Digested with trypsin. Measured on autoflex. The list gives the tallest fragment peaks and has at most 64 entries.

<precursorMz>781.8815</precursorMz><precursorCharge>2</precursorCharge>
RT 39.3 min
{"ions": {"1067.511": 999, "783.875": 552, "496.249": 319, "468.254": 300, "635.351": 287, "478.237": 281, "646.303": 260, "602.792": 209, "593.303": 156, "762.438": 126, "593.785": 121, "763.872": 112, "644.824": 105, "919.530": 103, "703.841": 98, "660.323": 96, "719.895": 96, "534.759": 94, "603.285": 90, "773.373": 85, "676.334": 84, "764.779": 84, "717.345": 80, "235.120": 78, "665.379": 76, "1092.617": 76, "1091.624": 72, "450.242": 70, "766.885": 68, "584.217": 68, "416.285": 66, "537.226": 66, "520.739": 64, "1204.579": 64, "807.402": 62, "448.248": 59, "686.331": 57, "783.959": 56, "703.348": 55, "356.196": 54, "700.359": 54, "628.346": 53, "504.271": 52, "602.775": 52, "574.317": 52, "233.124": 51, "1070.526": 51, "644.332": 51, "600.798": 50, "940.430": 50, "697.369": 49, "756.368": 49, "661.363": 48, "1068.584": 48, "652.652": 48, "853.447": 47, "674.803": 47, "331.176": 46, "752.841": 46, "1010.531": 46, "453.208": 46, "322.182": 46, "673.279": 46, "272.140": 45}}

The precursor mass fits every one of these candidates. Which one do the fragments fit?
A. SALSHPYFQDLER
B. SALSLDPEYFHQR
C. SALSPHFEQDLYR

A.

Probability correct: 99%
Labelled peaks: 468.254 a5; 478.237 b5-H2O; 496.249 b5; 593.303 b6; 593.785 y9-H2O(2+); 602.792 y9(2+); 646.303 y10(2+); 660.323 y5; 756.368 b7; 773.373 prec-NH3(2+); 807.402 y6; 1067.511 y8; 1204.579 y9